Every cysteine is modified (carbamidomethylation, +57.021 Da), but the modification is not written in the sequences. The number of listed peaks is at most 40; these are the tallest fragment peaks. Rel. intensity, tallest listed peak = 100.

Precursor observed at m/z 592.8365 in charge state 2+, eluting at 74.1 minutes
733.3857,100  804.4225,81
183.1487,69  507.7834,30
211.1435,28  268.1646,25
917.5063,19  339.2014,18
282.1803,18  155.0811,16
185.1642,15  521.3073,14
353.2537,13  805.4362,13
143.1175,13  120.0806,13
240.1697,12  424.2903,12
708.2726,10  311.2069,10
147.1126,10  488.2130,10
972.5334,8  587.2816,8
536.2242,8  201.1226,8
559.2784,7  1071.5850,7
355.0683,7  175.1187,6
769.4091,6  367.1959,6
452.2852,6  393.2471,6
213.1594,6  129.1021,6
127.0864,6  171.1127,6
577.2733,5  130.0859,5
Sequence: LGPIAPDGAFVK
Conf.: firm
Molecular formula: C56H89N13O15
Bonds covered: 8 of 11
From protein: Bet v I/Major latex protein domain-containing protein (AXG93_1847s1200, A0A176VFH7)
Residues: 193-204
Measured neutral mass: 1183.658 Da
Identified fragments:
* 120.08 = imm. F
* 127.09 = int(GP-CO)
* 129.10 = y1-H2O
* 130.09 = y1-NH3
* 143.12 = a2
* 147.11 = y1
* 155.08 = int(GP)
* 171.11 = b2
* 183.15 = int(PI-CO)
* 211.14 = int(PI)
* 240.17 = a3
* 268.16 = b3
* 282.18 = int(PIA)
* 339.20 = int(GPIA)
* 367.20 = y7^2
* 393.25 = y3
* 424.29 = a5
* 452.29 = b5
* 488.21 = int(PDGAF)
* 507.78 = y10^2
* 521.31 = y5
* 587.28 = int(PDGAFV)
* 733.39 = y7
* 804.42 = y8
* 917.51 = y9
* 1071.59 = y11

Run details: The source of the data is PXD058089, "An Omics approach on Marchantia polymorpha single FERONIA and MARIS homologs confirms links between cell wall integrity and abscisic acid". The biological source of the sample is Marchantia polymorpha. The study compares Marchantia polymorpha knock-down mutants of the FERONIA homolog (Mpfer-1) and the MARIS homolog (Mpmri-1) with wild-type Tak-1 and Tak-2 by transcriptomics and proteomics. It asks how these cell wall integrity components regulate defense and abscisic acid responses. The sample: run type: fraction series; material: thallus with rhizoids; pooled conditions: Tak-1, Tak-2, Mpfer-1, Mpmri-1; extract: strong cation exchange fractionation; fraction: SCX fraction 6. Protein digestion was performed with trypsin. Acquired on Q Exactive Plus with HCD.